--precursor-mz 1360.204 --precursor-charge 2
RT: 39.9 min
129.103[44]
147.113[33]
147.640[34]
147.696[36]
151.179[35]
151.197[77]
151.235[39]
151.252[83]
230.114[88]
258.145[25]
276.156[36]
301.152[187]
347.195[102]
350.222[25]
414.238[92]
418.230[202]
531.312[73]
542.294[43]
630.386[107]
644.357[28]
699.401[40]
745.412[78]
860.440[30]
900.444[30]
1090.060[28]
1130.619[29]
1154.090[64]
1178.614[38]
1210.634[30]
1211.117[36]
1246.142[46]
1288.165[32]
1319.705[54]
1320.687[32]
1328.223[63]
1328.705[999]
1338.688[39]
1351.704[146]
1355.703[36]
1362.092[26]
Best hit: TQAIQSAAESTEM[+15.9949]LLRIDDVIAAEK
Confidence in the match: 99%
Modifications: oxidation on M13
Formula: C114H195N31O43S
Bond coverage: 13 of 24
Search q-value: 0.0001
Precursor neutral mass: 2718.393 Da
Order taken from the database: T1-Q2, S6-E9, S10-I17
Labelled peaks:
147.113 → y1
276.156 → y2
347.195 → y3
418.230 → y4
531.312 → y5
630.386 → y6
745.412 → y7
860.440 → y8
230.114 → b2
301.152 → b3
414.238 → b4
542.294 → b5
900.444 → b9
129.103 → y1-18
258.145 → y2-18

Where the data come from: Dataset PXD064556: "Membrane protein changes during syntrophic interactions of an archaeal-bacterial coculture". Species in the dataset: Nitratidesulfovibrio vulgaris str. Hildenborough and Methanococcus maripaludis S2. Conditions of this sample: treatment: monoculture; material: whole cells; medium: CCMA medium, anaerobic, 37 °C; time: stationary phase. The sample was digested using trypsin. Which instrument and fragmentation? Orbitrap Exploris 480 and HCD.